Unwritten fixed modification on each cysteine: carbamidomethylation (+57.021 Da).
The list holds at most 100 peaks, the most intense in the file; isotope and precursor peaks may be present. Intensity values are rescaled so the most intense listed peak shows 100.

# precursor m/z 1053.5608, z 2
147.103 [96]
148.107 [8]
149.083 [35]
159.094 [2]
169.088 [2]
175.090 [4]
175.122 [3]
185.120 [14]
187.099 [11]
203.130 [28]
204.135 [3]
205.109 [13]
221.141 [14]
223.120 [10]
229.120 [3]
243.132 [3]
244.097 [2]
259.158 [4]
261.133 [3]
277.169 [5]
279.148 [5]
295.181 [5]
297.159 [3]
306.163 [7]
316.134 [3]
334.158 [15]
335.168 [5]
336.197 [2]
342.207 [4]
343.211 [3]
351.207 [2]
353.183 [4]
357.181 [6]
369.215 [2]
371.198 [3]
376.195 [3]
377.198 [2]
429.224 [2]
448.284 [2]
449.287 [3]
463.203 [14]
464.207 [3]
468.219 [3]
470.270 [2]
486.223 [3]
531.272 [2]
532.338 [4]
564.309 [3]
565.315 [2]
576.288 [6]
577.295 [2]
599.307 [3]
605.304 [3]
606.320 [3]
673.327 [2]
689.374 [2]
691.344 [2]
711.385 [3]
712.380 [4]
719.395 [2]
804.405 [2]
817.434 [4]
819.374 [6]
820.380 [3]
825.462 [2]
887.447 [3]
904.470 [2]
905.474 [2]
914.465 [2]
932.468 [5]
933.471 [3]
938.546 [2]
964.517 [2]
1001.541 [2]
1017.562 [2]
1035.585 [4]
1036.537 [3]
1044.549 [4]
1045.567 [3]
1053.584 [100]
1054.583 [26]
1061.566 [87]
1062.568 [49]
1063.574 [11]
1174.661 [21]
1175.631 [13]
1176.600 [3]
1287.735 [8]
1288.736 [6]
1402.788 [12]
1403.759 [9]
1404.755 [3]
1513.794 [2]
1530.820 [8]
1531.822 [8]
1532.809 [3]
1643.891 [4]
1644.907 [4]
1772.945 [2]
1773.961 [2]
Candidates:
1. FWELQDIIPFGNNPIFR, 99%
Elemental formula: C102H144N24O25 | Calculated monoisotopic mass: 2105.0734 Da | Mass error: +15.9 ppm | Share of listed intensity explained: 39% | Cleavages seen: 11 of 16 | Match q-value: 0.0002 | From protein: Delta(24)-sterol reductase (DHCR24, Q15392) | Position in protein: 336-352 | Taxon: Homo sapiens
Identified fragments: 175.122: y1 +R, 532.338: y4 +PIF, 817.434: y7 +GNN, 964.517: y8 +F, 1061.566: y9 +P, 1174.661: y10 +I, 1287.735: y11 +I, 1402.788: y12 +D, 1530.820: y13 +Q, 1643.891: y14 +L, 1772.945: y15 +E, 334.158: b2 +FW, 463.203: b3 +E, 576.288: b4 +L, 819.374: b6 +QD, 932.468: b7 +I, 1045.567: b8 +I, 1513.794: y13-17, 914.465: b7-18, 306.163: a2, 904.470: a7, 1044.549: precursor-18^2, 342.207: int(DII), 357.181: int(LQD), 371.198: int(ELQ), 486.223: int(ELQD), 159.094: imm(W), 464.207: b3 13C, 577.295: b4 13C, 820.380: b6 13C, 905.474: a7 13C, 933.471: b7 13C, 1062.568: y9 13C, 1063.574: y9 13C2, 1288.736: y11 13C, 1531.822: y13 13C, 1644.907: y14 13C, 1773.961: y15 13C

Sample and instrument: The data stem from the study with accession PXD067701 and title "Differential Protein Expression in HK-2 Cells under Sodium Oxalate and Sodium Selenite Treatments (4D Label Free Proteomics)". The sample under study is from Homo sapiens. The sample: strain: HK-2; material: cells; treatment: sodium oxalate. Proteins were subjected to digestion with trypsin. MS2 spectra: HCD, acquired on Q Exactive.